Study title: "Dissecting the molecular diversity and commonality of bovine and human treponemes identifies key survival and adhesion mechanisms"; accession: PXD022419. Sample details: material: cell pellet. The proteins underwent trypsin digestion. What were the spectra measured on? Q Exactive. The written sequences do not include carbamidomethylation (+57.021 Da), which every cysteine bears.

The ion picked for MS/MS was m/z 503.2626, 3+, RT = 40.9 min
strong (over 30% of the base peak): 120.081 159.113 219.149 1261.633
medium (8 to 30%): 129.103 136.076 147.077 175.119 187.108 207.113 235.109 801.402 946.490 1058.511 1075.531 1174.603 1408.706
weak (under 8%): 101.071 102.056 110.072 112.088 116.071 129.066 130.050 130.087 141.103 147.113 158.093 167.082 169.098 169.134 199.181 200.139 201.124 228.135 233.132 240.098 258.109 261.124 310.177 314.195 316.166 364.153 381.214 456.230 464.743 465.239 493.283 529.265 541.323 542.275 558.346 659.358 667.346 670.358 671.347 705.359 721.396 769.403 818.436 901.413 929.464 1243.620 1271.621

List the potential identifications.
VFSVEQMEQVRR
Match confidence: 0.99

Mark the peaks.
y1 (175.119), y4 (558.346), y6 (818.436), y7 (946.490), y8 (1075.531), y9 (1174.603), y10 (1261.633), y11 (1408.706), y1-NH3 (158.093), y2-NH3 (314.195), y4-NH3 (541.323), y5-NH3 (670.358), y6-NH3 (801.402), y7-NH3 (929.464), y7-H2O²⁺ (464.743), y7-NH3²⁺ (465.239), y8-NH3 (1058.511), y8-H2O²⁺ (529.265), y10-H2O (1243.620), b3-H2O (316.166), a2 (219.149), internal SV-CO (159.113), internal SV-H2O (169.098), internal SV (187.108), internal QV-CO (200.139), internal FS-CO (207.113), internal QV (228.135), internal FS (235.109), internal EQ-H2O (240.098), internal EQ (258.109), imm. Q (101.071), imm. E (102.056), imm. R-NH3 (112.088), imm. F (120.081)